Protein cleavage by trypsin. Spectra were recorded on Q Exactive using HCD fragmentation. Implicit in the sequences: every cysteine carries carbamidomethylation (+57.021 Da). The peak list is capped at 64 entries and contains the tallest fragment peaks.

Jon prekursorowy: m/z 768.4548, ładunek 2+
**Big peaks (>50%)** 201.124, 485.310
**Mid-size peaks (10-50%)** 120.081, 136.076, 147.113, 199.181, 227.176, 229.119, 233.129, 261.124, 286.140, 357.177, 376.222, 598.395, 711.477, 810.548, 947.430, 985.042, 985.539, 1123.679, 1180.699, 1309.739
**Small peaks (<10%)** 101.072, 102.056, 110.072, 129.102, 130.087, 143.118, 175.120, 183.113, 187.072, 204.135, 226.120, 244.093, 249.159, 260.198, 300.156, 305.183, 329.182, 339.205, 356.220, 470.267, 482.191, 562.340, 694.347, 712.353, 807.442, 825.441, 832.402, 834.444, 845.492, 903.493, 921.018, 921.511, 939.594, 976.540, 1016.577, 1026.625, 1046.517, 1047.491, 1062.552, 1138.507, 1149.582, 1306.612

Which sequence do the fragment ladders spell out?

Neutral precursor mass: 1534.895 Da, from m/z 768.4548 at charge 2+.

Starting from water plus a proton (19.018), the y series reads from the C-terminus:
y1 147.113: +128.095 = K
y2 260.198: +113.085 = L/I
y4 485.310: +225.112 = possibly P + Q
y5 598.395: +113.085 = L/I
y6 711.477: +113.082 = L/I
y7 810.548: +99.071 = V
y8 939.594: +129.046 = E
y9 1026.625: +87.031 = S
y10 1123.679: +97.054 = P
y11 1180.699: +57.020 = G
y12 1309.739: +129.040 = E
From the final y ion to the full peptide (MH+): 226.16 = maybe L/I + L/I

b-ion ladder, read starting at the N-terminus, from a single proton (1.007):
b2 227.176: +226.169 = maybe L/I + L/I
b3 356.220: +129.044 = E
b(n) 825.441: +469.221 = residues not identified by this step

Reading, N- to C-terminus: <gap 226.169>EGPSEVLL<gap 225.112>LK (unresolved stretches are given as masses). L is written for L/I.

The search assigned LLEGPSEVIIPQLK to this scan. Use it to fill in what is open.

The gap of 226.169 is LL, calculated 226.168.
The gap of 225.112 is PQ, calculated 225.111.
Peptide mass: 1534.897 Da (calculated).

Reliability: 99%
Fragment ions: 101.07 [Imm-Q], 102.06 [Imm-E], 129.10 [y1-H2O], 130.09 [y1-NH3], 147.11 [y1], 199.18 [a2], 227.18 [b2], 260.20 [y2], 300.16 [int LEG], 339.21 [int IPQ], 356.22 [b3], 485.31 [y4], 562.34 [y10++], 598.40 [y5], 711.48 [y6], 810.55 [y7], 825.44 [b8], 939.59 [y8], 1026.63 [y9], 1123.68 [y10], 1180.70 [y11], 1309.74 [y12]